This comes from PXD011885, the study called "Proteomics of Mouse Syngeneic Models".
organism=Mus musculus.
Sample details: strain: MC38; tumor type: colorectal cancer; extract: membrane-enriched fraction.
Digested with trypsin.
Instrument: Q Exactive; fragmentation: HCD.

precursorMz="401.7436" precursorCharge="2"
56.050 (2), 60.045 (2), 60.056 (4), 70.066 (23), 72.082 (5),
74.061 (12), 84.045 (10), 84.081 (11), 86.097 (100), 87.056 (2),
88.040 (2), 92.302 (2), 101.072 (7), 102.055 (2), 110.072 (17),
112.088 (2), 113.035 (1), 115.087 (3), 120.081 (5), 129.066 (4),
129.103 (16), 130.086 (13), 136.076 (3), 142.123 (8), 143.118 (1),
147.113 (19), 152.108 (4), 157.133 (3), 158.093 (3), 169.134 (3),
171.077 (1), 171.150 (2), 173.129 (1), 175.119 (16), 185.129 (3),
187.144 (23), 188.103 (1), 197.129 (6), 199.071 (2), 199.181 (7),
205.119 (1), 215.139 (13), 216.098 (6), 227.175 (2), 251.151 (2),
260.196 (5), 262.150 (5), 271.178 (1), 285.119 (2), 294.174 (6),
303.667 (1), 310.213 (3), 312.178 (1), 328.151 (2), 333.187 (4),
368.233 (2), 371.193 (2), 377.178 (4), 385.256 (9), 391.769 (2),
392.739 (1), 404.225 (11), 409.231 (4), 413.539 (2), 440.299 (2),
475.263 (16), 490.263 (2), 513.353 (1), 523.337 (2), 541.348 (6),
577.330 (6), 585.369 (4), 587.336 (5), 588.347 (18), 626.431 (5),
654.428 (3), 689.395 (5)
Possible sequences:
1. LTLAAGTR (very likely)
Mods: none
Theoretical neutral mass: 801.4709 Da
Precursor error: +2.2 ppm
Intensity explained: 48%
Backbone bonds with an ion: 6 of 7
Interpreted peaks:
86.097  imm(L/I)
187.144  a2
588.347  y6
475.263  y5
175.119  y1
215.139  b2
74.061  imm(T)
404.225  y4
101.072  int. AG-CO
197.129  b2-H2O
689.395  y7
333.187  y3
129.066  int. AG
157.133  int. LA-CO
310.213  b3-H2O
158.093  y1-NH3
185.129  int. LA
112.088  imm(R-NH3)
392.739  prec-H2O++